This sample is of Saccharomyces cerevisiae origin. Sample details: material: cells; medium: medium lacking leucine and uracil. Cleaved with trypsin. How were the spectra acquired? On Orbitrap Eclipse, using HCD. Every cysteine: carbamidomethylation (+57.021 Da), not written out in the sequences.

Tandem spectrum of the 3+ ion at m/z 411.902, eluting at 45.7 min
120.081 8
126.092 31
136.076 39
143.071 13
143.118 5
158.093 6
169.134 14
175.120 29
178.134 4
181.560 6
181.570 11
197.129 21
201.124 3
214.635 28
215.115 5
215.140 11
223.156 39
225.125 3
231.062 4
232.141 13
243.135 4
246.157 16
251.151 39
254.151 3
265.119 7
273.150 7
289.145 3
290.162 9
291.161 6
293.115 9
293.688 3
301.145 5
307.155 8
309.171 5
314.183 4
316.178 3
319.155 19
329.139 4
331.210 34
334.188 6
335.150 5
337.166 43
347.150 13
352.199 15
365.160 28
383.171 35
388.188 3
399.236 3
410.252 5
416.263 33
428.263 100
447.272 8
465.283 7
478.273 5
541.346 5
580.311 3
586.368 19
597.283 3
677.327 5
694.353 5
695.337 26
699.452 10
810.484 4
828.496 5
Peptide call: ELYELK[+42.0106]K[+42.0106]AR - 90%
Matched intensity: 26%
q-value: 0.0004
Taxon: Saccharomyces cerevisiae
Precursor neutral mass: 1232.684 Da
Fragment annotation:
120.081 8 ?
126.092 31 imm. K(ac)-NH3
136.076 39 imm. Y
143.071 13 ?
143.118 5 imm. K(ac)
158.093 6 y1-NH3
169.134 14 ?
175.120 29 y1
178.134 4 ?
181.560 6 ?
181.570 11 ?
197.129 21 ?
201.124 3 ?
214.635 28 ?
215.115 5 ?
215.140 11 a2
223.156 39 ?
225.125 3 b2-H2O
231.062 4 ?
232.141 13 ?
243.135 4 b2
246.157 16 y2
251.151 39 ?
254.151 3 ?
265.119 7 ?
273.150 7 ?
289.145 3 ?
290.162 9 ?
291.161 6 ?
293.115 9 ?
293.688 3 y4++
301.145 5 ?
307.155 8 ?
309.171 5 ?
314.183 4 ?
316.178 3 ?
319.155 19 ?
329.139 4 ?
331.210 34 ?
334.188 6 ?
335.150 5 ?
337.166 43 ?
347.150 13 ?
352.199 15 ?
365.160 28 ?
383.171 35 ?
388.188 3 b3-H2O
399.236 3 y3-NH3
410.252 5 ?
416.263 33 y3
428.263 100 ?
447.272 8 ?
465.283 7 ?
478.273 5 ?
541.346 5 ?
580.311 3 ?
586.368 19 y4
597.283 3 ?
677.327 5 ?
694.353 5 ?
695.337 26 ?
699.452 10 y5
810.484 4 y6-H2O
828.496 5 y6